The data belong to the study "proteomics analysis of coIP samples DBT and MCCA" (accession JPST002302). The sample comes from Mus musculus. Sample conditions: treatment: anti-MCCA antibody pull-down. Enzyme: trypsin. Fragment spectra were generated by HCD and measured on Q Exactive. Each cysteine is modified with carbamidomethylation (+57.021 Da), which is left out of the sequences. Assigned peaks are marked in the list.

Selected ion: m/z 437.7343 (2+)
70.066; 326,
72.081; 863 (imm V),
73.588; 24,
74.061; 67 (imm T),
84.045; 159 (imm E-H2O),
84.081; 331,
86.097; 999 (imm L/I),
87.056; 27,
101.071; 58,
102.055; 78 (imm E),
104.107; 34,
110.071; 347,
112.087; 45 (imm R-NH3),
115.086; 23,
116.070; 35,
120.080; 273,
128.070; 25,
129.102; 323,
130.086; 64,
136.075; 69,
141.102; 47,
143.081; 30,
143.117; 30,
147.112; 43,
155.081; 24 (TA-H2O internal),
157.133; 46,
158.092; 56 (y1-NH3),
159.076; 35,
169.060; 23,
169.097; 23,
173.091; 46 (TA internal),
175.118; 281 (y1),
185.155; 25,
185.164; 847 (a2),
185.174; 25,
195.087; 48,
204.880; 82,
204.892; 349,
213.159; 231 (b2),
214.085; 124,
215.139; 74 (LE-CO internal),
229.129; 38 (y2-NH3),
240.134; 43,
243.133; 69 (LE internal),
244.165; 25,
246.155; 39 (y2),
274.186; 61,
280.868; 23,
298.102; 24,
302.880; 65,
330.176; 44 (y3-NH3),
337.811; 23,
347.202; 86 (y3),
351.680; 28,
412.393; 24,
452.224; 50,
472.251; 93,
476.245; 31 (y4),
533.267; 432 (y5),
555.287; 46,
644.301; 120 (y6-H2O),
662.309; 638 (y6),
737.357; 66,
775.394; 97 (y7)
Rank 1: VLEGETAR
Match confidence: 99%
Other contenders: none close
Mods: none
Theoretical neutral mass: 873.4556 Da
Error: -1.8 ppm
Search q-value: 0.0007
Taxon: Mus musculus
Neutral mass: 873.454 Da